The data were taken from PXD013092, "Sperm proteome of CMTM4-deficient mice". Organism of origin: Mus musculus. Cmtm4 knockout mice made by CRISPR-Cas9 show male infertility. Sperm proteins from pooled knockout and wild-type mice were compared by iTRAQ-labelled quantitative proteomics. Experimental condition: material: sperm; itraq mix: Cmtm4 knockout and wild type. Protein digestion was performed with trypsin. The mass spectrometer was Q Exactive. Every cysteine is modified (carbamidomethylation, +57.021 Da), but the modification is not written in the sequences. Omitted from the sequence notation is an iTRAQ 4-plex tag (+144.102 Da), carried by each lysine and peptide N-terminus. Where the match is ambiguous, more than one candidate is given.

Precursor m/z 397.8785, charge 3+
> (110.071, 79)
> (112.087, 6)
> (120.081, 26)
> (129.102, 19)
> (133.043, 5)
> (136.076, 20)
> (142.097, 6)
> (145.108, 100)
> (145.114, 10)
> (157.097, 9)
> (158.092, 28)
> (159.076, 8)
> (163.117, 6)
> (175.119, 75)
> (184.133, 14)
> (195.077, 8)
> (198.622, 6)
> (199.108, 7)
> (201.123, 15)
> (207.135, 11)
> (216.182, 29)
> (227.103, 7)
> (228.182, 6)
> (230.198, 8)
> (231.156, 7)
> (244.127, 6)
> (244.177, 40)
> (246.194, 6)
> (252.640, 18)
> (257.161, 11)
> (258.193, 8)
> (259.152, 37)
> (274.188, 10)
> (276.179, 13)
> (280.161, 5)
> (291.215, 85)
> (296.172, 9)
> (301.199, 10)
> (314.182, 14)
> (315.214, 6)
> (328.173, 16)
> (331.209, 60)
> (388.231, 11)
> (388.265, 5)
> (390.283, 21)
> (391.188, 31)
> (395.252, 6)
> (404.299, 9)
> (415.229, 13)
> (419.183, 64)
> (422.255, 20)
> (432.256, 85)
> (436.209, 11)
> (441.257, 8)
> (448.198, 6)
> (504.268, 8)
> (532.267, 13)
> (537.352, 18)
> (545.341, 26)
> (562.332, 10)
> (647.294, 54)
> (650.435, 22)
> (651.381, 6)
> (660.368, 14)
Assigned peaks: 175.12 -> y1 +R; 274.19 -> y2 +V; 331.21 -> y3 +G; 432.26 -> y4 +T; 545.34 -> y5 +I; 660.37 -> y6 +D; 259.15 -> b1 +N; 419.18 -> b2 +C; 532.27 -> b3 +I; 647.29 -> b4 +D; 158.09 -> y1-NH3; 257.16 -> y2-NH3; 314.18 -> y3-NH3; 415.23 -> y4-NH3; 231.16 -> a1; 391.19 -> a2; 504.27 -> a3; 129.10 -> GV-CO internal; 157.10 -> GV internal; 159.08 -> TG internal; 112.09 -> imm(R-NH3); 133.04 -> imm(C(cam)); 145.11 -> intact tag
Peptide: NCIDITGVR
Posterior probability: 0.99
Next best: -
Elemental formula: C46[13C]3H86N15[15N]O16S
Precursor error: -5.3 ppm
Bond coverage: 8 of 8
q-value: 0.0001
Protein's organism: Mus musculus
Precursor neutral mass: 1190.614 Da